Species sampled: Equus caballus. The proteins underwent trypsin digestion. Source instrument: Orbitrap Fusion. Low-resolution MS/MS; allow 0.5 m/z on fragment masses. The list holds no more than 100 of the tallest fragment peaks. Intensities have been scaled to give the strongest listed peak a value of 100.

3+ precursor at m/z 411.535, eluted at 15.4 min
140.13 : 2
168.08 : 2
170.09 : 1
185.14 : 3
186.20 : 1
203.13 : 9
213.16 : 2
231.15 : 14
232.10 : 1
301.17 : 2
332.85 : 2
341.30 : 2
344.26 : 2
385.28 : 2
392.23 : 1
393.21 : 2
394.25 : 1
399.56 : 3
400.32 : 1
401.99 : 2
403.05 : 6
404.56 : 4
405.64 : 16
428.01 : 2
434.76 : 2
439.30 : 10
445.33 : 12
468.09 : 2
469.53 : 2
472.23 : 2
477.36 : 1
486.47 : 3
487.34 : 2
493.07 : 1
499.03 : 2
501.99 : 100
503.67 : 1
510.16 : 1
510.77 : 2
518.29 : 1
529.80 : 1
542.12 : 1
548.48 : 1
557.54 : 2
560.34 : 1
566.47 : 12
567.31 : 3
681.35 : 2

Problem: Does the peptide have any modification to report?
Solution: No, none to report.

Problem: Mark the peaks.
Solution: y5 = 681.35 | y7²⁺ = 445.33 | y8²⁺ = 501.99 | y9²⁺ = 566.47 | b2 = 231.15 | b8²⁺ = 472.23 | y3-H2O = 385.28 | a2 = 203.13 | precursor-H2O³⁺ = 405.64

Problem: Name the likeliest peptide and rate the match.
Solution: {"TEIAHYDIDR": 0.99}

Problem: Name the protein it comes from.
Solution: Immunoglobulin V-set domain-containing protein (A0A3Q2GWJ3), residues 145 to 154 (shared; other genes: 2).

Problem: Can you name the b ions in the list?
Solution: b2 and b8.

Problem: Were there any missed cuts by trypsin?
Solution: No.